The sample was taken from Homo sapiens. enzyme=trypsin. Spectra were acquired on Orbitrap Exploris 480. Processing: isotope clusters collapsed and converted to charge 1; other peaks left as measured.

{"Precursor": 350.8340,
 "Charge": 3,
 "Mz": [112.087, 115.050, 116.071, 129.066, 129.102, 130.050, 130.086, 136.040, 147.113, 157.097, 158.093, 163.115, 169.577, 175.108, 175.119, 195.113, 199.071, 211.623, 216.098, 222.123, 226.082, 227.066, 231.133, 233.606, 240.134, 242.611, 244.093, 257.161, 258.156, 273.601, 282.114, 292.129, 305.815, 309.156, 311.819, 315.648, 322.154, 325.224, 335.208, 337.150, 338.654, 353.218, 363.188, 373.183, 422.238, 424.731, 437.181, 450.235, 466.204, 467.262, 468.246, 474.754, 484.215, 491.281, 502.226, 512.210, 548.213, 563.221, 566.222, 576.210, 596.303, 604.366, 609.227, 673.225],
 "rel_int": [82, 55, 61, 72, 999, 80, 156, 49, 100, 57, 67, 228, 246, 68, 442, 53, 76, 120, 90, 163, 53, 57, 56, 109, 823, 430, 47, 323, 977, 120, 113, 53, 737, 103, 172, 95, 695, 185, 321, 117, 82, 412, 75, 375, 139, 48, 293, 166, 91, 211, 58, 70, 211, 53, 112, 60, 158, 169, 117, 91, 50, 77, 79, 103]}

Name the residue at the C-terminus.
Arginine [R].

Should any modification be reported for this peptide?
Yes, the following: oxidation on M7.

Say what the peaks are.
258.156 [y2-CH4SO]; 240.134 [b2-H2O]; 322.154 [y2]; 175.119 [y1]; 353.218 [b3-H2O]; 373.183 [y3-CH4SO]; 437.181 [y3]; 467.262 [b4-H2O]; 548.213 [y4-H2O]; 566.222 [y4]; 502.226 [y4-CH4SO]; 112.087 [imm(R-NH3)]; 158.093 [y1-NH3]; 468.246 [b4-NH3]; 596.303 [b5-H2O]

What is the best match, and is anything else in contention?
EKINEDM[Oxidation]R
Assignment confidence: 99%